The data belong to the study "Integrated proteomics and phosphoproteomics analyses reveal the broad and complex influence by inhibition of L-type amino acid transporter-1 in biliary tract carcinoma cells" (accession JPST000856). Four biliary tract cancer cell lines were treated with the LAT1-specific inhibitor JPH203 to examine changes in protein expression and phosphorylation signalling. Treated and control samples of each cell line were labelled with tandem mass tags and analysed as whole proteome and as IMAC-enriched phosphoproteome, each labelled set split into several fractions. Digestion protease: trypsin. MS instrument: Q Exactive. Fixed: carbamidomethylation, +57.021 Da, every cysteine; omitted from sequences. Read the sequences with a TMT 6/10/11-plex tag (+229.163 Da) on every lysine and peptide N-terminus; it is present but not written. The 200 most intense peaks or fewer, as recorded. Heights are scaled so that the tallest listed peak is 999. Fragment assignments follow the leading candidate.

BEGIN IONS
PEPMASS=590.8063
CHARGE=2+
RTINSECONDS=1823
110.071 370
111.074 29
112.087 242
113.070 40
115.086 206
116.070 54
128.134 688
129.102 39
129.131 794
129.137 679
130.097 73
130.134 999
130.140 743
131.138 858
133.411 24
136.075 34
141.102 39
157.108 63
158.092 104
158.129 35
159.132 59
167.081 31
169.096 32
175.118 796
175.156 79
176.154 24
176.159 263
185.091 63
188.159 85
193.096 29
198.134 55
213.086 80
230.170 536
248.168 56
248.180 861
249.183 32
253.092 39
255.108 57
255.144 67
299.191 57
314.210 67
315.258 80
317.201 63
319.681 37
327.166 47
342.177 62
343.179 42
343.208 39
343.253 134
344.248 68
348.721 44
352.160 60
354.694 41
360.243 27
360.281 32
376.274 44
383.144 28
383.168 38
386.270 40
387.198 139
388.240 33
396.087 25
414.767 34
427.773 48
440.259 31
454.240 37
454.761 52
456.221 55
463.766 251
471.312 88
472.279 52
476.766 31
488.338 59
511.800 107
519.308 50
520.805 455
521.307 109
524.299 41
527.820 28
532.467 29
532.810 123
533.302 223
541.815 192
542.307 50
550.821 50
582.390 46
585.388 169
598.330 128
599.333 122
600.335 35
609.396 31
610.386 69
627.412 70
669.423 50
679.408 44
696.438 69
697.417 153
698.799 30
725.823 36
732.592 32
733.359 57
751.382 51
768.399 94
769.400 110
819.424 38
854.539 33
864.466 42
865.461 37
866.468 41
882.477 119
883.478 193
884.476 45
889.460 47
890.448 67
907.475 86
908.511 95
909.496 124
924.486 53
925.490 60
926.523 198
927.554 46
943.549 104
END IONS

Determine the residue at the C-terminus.
Arginine, R.

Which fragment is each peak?
| m/z | ion |
|---|---|
| 175.118 | y1 +R |
| 387.198 | y3 +PD |
| 343.253 | b1 +L |
| 471.312 | b2 +Q |
| 627.412 | b3 +R |
| 157.108 | y1-H2O |
| 158.092 | y1-NH3 |
| 456.221 | y4-H3PO4 |
| 609.396 | b3-H2O |
| 610.386 | b3-NH3 |
| 696.438 | b4-H3PO4 |
| 348.721 | b4-H3PO4^2+ |
| 908.511 | b6-H3PO4 |
| 454.761 | b6-H3PO4^2+ |
| 315.258 | a1 |
| 541.815 | precursor-H3PO4^2+ |
| 112.087 | imm(R-NH3) |
| 230.170 | whole tag |
| 128.134 | tag reporter |
| 129.131 | tag reporter |
| 129.137 | tag reporter |
| 130.134 | tag reporter |
| 130.140 | tag reporter |
| 131.138 | tag reporter |

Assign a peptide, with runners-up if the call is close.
{"LQRS(ph)PDR": "good"}

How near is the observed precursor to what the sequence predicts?
The theoretical m/z is 590.8055, which gives an error of +1.4 ppm.

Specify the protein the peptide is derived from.
Bromodomain and PHD finger-containing protein 3 (BRPF3, Q9ULD4), residues 940 to 946.

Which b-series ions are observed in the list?
b1, b2 and b3.

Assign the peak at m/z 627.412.
The annotation at m/z 627.412 is b3, which stands for the first 3 residues (LQR), charge 1+.